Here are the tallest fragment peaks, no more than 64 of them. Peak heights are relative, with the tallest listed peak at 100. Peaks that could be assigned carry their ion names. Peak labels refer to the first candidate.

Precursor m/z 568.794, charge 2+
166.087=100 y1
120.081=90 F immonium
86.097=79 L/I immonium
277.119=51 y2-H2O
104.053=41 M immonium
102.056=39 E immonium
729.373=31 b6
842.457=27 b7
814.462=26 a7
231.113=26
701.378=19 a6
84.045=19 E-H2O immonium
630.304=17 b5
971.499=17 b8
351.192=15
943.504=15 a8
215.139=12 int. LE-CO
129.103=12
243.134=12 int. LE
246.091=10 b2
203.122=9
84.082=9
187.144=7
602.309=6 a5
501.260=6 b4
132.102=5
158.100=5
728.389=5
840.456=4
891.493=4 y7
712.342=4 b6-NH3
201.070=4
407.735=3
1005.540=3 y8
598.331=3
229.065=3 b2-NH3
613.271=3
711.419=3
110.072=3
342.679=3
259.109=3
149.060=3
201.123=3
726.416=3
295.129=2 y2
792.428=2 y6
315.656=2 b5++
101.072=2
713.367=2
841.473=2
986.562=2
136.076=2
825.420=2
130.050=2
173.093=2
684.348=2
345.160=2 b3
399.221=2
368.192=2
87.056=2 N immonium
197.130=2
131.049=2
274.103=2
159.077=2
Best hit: MNVREVLEF
Confidence in the match: 0.99
Alternatives: none found
Modified residues: none
Molecular formula: C50H81N13O15S
Intensity explained: 80%
Cleavages seen: 8 of 8
From protein: Glutamine synthetase (glnA, A0A0K2G9R8)
Position in protein: 1-9
Taxon: Nitrospira moscoviensis
Precursor neutral mass: 1135.573 Da
Residues whose order the peaks leave open: none

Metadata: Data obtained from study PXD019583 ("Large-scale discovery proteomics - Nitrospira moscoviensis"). Sample source (organism): Nitrospira moscoviensis. The sample: strain: M-1; genome: NZ_CP011801.1; material: cells; medium: NOB mineral salts medium with nitrite; setting: membrane bioreactor, steady state; extract: membrane protein fraction (DDM solubilised). Protease: chymotrypsin. MS used: Q Exactive.